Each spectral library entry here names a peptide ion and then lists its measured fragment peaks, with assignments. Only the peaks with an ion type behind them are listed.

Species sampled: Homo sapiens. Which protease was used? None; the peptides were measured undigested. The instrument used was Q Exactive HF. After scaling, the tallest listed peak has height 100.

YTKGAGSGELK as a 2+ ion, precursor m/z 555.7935
84.045 5 immonium E-H2O
84.081 56 immonium K-NH3
86.097 8 immonium L/I
102.056 2 immonium E
129.103 100 y1-H2O
130.087 9 y1-NH3
136.076 19 immonium Y
147.113 13 y1
212.139 4 int(TK-H2O)
230.150 8 int(TK)
237.124 19 a2
242.187 2 y2-H2O
260.197 13 y2
265.118 7 b2
432.225 2 b4-H2O
450.237 3 b4
533.289 2 y5
590.316 11 y6
661.352 11 y7
700.362 4 y8-H2O
718.374 68 y8
833.381 2 b9-H2O
846.468 34 y9
851.390 5 b9
947.513 3 y10
P(correct): 99%

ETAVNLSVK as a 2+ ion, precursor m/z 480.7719
72.082 100 immonium V
74.061 7 immonium T
84.045 14 immonium E-H2O
84.081 28 immonium K-NH3
86.097 63 immonium L/I
102.056 11 a1
129.103 37 y1-H2O
130.086 5 y1-NH3
147.113 14 y1
203.103 9 a2
213.087 11 b2-H2O
246.182 10 y2
285.156 5 int(AVN)
333.215 19 y3
446.297 9 y4
471.772 9 parent-H2O++
472.257 10 parent-NH3++
560.341 56 y5
659.408 12 y6
730.446 22 y7
P(correct): 99%